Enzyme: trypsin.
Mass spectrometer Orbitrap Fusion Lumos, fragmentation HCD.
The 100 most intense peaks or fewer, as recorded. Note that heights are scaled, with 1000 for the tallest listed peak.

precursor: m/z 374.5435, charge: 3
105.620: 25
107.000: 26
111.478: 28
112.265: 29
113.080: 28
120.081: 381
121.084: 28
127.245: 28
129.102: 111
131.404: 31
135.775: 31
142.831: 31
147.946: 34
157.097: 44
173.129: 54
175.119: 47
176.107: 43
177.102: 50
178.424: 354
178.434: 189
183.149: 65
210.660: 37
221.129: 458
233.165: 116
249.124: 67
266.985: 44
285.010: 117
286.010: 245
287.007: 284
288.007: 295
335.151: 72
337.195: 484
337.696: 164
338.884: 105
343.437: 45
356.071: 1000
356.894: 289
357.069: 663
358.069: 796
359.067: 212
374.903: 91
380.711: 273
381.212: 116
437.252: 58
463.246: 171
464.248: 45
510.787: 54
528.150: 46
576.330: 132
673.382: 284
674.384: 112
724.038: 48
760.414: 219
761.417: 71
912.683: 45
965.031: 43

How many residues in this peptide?
Its length is 9 residues.

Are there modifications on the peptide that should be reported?
Yes, it is modified: carbamidomethylation on C8.

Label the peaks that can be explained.
175.119 = y1; 335.151 = y2; 463.246 = y3; 576.330 = y4; 673.382 = y5; 337.195 = y5++; 760.414 = y6; 380.711 = y6++; 437.252 = y7++; 510.787 = y8++; 249.124 = b2; 221.129 = a2; 120.081 = imm F; 121.084 = imm F 13C; 337.696 = y5++ 13C; 381.212 = y6++ 13C; 464.248 = y3 13C; 674.384 = y5 13C; 761.417 = y6 13C

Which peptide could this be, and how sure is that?
TFISPIKC[Carbamidomethyl]R
Reliability: 99%
Could also be: none close

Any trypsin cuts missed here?
1, C-terminal to K7.